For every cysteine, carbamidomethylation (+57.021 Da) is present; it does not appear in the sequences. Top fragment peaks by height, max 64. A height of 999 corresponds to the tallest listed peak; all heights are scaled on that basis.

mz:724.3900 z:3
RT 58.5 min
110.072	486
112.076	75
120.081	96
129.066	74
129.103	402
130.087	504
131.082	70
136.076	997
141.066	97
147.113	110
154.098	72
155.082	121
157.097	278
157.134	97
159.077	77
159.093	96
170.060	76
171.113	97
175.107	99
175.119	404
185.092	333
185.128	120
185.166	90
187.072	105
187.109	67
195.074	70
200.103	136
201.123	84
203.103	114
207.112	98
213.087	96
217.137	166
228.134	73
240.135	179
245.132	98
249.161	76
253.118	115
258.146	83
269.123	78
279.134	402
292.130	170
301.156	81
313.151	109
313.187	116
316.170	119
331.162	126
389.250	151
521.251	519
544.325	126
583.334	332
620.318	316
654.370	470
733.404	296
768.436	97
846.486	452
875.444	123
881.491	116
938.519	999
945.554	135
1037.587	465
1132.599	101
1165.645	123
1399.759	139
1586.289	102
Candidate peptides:
1. TTQALASVAYQVGNLAGHTLR [high]
Mods: none
Formula: C94H155N29O30
Calculated monoisotopic mass: 2170.1495 Da
Precursor error: -0.6 ppm
Intensity explained: 60%
Backbone bonds with an ion: 11 of 20
Measured neutral mass: 2170.148 Da
Marked peaks: 110.072 -> H immonium; 129.066 -> internal AG; 129.103 -> internal VG-28; 131.082 -> internal AS-28; 136.076 -> Y immonium; 141.066 -> internal AS-18; 157.097 -> internal VG; 157.134 -> internal AL-28; 159.077 -> internal AS; 171.113 -> internal VA; 175.107 -> a2; 175.119 -> y1; 185.092 -> b2-18; 185.128 -> internal AL; 187.109 -> internal SV; 200.103 -> internal QA; 203.103 -> b2; 228.134 -> internal QV; 240.135 -> internal ASV-18; 258.146 -> internal ASV; 292.130 -> internal YQ; 313.151 -> b3-18; 313.187 -> internal QAL; 331.162 -> b3; 389.250 -> y3; 583.334 -> y5; 654.370 -> y6; 881.491 -> y8; 938.519 -> y9; 1037.587 -> y10; 1165.645 -> y11; 1399.759 -> y13

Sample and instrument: Sample origin: Homo sapiens. These are HCD spectra.